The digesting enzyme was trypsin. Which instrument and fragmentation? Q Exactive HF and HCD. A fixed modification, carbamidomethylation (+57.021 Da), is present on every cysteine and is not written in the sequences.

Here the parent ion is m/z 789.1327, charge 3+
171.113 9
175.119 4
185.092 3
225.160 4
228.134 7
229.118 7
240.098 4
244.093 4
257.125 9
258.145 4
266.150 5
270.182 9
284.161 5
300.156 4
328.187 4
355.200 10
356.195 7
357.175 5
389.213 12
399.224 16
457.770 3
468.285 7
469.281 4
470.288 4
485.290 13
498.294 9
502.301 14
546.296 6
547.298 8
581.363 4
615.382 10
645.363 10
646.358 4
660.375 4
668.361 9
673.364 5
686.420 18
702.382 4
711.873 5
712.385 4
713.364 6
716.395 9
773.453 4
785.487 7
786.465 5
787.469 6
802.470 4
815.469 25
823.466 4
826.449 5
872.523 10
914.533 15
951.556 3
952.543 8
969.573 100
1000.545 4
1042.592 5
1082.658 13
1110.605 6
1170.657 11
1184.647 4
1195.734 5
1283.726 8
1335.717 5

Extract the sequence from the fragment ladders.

Precursor (3+) at m/z 789.1327: neutral mass 2364.376 Da.

y ladder, read from the C-terminal end, beginning with water plus a proton (19.018):
y ion 389.213: +370.195 = a gap, left open
y ion 502.301: +113.088 = L/I
y ion 615.382: +113.081 = L/I
y ion 686.420: +71.038 = A
y ion 785.487: +99.067 = V
y ion 872.523: +87.036 = S
y ion 969.573: +97.050 = P
y ion 1082.658: +113.085 = L/I
y ion 1195.734: +113.076 = L/I
The whole peptide (MH+) lies 1169.65 above the last y ion, matching a gap, left open

Series: b; read from: N-terminus; start: a proton (1.007):
b2 171.113: +170.106 = possibly A + V, or G + L/I
b3 270.182: +99.069 = V
b4 399.224: +129.042 = E
b5 498.294: +99.070 = V
b6 645.363: +147.069 = F
b7 702.382: +57.019 = G
b8 815.469: +113.087 = L/I
b9 914.533: +99.064 = V
b10 1042.592: +128.059 = Q
b11 1170.657: +128.065 = Q
b12 1283.726: +113.069 = L/I

These singly charged ions give only part of the sequence: (170.106 Da)VEVFGLVQQLLPSVALL(370.195 Da). Leu and Ile weigh the same, so both are written L.

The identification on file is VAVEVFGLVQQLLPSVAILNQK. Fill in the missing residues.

170.106: VA, 170.106 by calculation
370.195: NQK, 370.196 by calculation
The whole peptide comes to 2364.378 Da, against 2364.376 measured.

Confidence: very strong, 99%
Matched peaks: y3 at 389.213, y4 at 502.301, y5 at 615.382, y6 at 686.420, y7 at 785.487, y8 at 872.523, y9 at 969.573, y9++ at 485.290, y10 at 1082.658, y11 at 1195.734, b2 at 171.113, b3 at 270.182, b4 at 399.224, b5 at 498.294, b6 at 645.363, b7 at 702.382, b8 at 815.469, b9 at 914.533, b10 at 1042.592, b11 at 1170.657, b12 at 1283.726, y2-NH3 at 258.145, y9-H2O at 951.556, y9-NH3 at 952.543, a8 at 787.469, internal PS at 185.092, internal VQ at 228.134, internal VE at 229.118, internal QQ at 257.125, internal PSV-H2O at 266.150, internal PSV at 284.161, internal AVE at 300.156, internal VEV at 328.187, internal PSVA at 355.200, internal VQQ at 356.195, internal PSVAI at 468.285, internal PSVAIL at 581.363